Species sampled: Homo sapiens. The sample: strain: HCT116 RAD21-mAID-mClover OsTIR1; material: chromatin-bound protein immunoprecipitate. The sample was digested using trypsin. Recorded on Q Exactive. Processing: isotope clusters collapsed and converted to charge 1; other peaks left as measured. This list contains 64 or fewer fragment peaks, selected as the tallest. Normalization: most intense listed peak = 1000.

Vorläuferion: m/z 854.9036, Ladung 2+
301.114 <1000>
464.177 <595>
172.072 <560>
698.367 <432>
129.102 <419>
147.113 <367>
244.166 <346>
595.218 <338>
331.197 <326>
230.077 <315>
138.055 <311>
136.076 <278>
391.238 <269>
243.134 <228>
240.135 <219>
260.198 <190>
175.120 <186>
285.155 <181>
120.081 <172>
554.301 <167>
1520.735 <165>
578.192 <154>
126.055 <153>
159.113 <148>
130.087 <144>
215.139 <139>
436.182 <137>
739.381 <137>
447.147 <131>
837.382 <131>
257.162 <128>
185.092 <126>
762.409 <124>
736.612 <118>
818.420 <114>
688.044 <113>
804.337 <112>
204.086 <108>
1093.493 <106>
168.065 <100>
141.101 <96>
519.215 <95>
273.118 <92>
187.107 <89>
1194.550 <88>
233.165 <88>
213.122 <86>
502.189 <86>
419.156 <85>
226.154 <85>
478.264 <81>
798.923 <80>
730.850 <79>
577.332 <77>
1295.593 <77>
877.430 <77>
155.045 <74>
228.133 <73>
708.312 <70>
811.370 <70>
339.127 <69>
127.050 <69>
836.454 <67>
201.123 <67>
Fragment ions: 147.113 (y1 +K), 244.166 (y2 +P), 331.197 (y3 +S), 478.264 (y4 +F), 577.332 (y5 +V), 762.409 (y7 +GQ), 877.430 (y8 +D), 1194.550 (y11 +TSE), 1295.593 (y12 +T), 172.072 (b2 +GN), 285.155 (b3 +I), 129.102 (y1-H2O), 130.087 (y1-NH3), 226.154 (y2-H2O), 1520.735 (y14-NH3), 155.045 (b2-NH3), 257.162 (a3), 301.114 (internal-DGQ), 120.081 (imm. F)
Peptide matches:
#1 GNIETTSEDGQVFSPK, probability 99%
Chemical formula: C72H113N19O29 | Theoretical neutral mass: 1707.7952 Da | Mass error: -1.5 ppm | Matched intensity: 39% | Bond coverage: 11 of 15 | Protein's organism: Homo sapiens | Observed mass: 1707.793 Da